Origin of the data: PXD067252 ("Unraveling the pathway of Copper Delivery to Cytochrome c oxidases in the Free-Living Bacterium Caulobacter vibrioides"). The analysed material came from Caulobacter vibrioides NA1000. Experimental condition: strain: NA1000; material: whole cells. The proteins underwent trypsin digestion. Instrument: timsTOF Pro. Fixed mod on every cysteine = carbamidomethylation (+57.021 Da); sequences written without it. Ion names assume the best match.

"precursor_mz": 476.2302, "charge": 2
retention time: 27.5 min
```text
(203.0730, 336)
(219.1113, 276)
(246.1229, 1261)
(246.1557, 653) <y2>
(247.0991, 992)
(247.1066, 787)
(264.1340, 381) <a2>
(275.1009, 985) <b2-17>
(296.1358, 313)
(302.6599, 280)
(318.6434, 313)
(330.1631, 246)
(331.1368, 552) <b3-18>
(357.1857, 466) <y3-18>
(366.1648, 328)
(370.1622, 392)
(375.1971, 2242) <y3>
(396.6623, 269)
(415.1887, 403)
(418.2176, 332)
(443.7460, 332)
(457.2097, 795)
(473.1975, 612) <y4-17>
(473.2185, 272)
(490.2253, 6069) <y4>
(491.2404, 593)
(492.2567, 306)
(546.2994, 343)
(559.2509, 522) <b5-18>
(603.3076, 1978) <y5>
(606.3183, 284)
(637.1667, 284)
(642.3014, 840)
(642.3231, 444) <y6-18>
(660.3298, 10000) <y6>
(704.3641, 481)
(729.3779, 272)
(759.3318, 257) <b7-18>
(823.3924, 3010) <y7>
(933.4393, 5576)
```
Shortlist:
  QYGLDEAR: near certain, 99%
PTMs: none | Calculated monoisotopic mass: 950.4458 Da | Intensity explained: 62% | From protein: ATP-dependent zinc metalloprotease FtsH (ftsH, B8H444)